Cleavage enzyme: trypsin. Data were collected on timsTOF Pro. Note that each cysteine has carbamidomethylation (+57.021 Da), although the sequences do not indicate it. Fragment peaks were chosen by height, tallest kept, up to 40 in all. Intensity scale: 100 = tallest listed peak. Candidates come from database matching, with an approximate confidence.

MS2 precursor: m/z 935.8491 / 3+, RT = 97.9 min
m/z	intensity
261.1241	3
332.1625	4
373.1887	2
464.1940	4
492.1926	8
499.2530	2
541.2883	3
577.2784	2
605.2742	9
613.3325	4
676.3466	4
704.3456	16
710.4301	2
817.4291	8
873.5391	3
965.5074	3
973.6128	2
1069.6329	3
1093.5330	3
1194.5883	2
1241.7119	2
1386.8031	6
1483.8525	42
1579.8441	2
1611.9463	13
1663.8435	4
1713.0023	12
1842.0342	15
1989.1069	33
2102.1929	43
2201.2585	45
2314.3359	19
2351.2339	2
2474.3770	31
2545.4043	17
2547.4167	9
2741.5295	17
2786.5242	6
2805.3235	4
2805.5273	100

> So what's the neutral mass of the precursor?
It is 2804.525 Da, since (m/z − 1.00728) × 3 gives that value.

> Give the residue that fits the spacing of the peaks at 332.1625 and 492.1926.
Observed 160.0301, residue mass 160.0306, matched to cysteine (C) with carbamidomethylation.

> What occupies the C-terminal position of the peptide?
K, that is, lysine.

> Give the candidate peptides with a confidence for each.
M(+15.99)LACIVLFETKPPM(+15.99)GLVTTLANILK (very strong, 99%)

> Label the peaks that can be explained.
2805.5273: precursor
2201.2585: y20
2102.1929: y19
1483.8525: y14
1989.1069: y18
2474.3770: y22
2314.3359: y21
2545.4043: y23
704.3456: b6
1842.0342: y17
1611.9463: y15
1713.0023: y16
605.2742: b5
817.4291: b7
492.1926: b4
1386.8031: y13
332.1625: b3
676.3466: a6
873.5391: y8
261.1241: b2
1093.5330: b9
1194.5883: b10
577.2784: a5
373.1887: int(CIV)

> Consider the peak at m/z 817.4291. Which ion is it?
m/z: 817.4291 | Ion: b7 | Description: the first 7 residues (MLACIVL), charge 1+

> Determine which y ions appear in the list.
y8, y13, y14, y15, y16, y17, y18, y19, y20, y21, y22 and y23.